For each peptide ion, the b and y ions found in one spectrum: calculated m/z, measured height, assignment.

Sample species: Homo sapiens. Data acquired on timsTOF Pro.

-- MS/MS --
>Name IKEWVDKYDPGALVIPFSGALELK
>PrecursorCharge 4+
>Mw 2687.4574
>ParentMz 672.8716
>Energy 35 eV
#MZ,Rel. Int.,Annotation
260.197,48.8,y2+
371.229,32.9,b3+
389.239,21.9,y3+
450.253,22.6,b7++
481.271,58.5,y9++
502.324,6.7,y4+
537.813,28.1,y10++
557.308,6.1,b4+
573.361,36.0,y5+
589.298,37.2,b9++
630.382,30.5,y6+
637.824,41.5,b10++
656.377,14.6,b5+
666.335,28.1,b11++
701.854,100.0,b12++
717.414,29.3,y7+
758.396,51.2,b13++
771.404,48.2,b6+
807.930,51.2,b14++
864.472,31.1,b15++
864.483,42.1,y8+
895.490,17.1,y17++
899.499,14.6,b7+
961.535,33.5,y9+
986.533,15.2,b17++
1058.559,18.9,b19++
1074.619,37.2,y10+
1150.620,15.2,b21++
1177.589,23.8,b9+
1515.784,34.2,b13+

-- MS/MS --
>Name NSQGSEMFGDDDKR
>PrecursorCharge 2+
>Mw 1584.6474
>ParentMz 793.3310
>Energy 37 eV
#MZ,Rel. Int.,Annotation
202.082,61.0,b2+
303.214,100.0,y2+
330.141,61.0,b3+
387.162,86.3,b4+
418.241,55.8,y3+
474.194,10.5,b5+
533.268,73.7,y4+
603.237,40.0,b6+
648.295,53.7,y5+
705.316,47.4,y6+
734.277,10.5,b7+
852.385,88.4,y7+
881.346,45.3,b8+
983.425,45.3,y8+
1112.468,34.7,y9+
1168.421,10.5,b11+
1199.500,56.8,y10+
1256.521,24.2,y11+
1384.580,29.5,y12+

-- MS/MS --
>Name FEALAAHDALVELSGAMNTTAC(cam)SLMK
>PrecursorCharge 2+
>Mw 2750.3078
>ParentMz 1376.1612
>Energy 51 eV
#MZ,Rel. Int.,Annotation
391.237,55.6,y3+
478.269,100.0,y4+
638.300,27.8,y5+
709.337,18.5,y6+
740.373,37.0,b7+
855.400,64.8,b8+
1025.475,18.5,y9+
1039.521,20.4,b10+
1138.589,50.0,b11+
1484.691,55.6,y14+

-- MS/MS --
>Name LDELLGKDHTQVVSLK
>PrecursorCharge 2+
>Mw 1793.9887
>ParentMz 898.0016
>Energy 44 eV
#MZ,Rel. Int.,Annotation
229.118,19.8,b2+
260.197,35.7,y2+
347.229,50.5,y3+
358.161,100.0,b3+
471.245,61.0,b4+
884.472,40.1,b8+
1154.653,5.5,y10+
1324.758,20.9,y12+
1437.842,7.1,y13+
1535.806,6.0,b14+

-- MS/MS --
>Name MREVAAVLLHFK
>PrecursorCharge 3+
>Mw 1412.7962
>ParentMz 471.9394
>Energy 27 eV
#MZ,Rel. Int.,Annotation
516.260,57.5,b4+
544.324,100.0,y4+
587.297,21.3,b5+
657.408,25.5,y5+
658.334,48.9,b6+

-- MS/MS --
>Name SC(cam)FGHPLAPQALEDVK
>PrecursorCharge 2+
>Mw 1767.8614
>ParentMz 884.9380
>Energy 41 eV
#MZ,Rel. Int.,Annotation
246.181,20.2,y2+
361.208,57.8,y3+
395.138,89.0,b3+
452.160,27.5,b4+
490.251,19.3,y4+
589.219,100.0,b5+
603.335,23.9,y5+
674.372,32.1,y6+
686.271,33.0,b6+
799.356,21.1,b7+
870.393,22.0,b8+
899.483,39.5,y8+
970.520,25.7,y9+
1083.604,60.5,y10+
1166.541,10.1,b11+
1180.657,37.6,y11+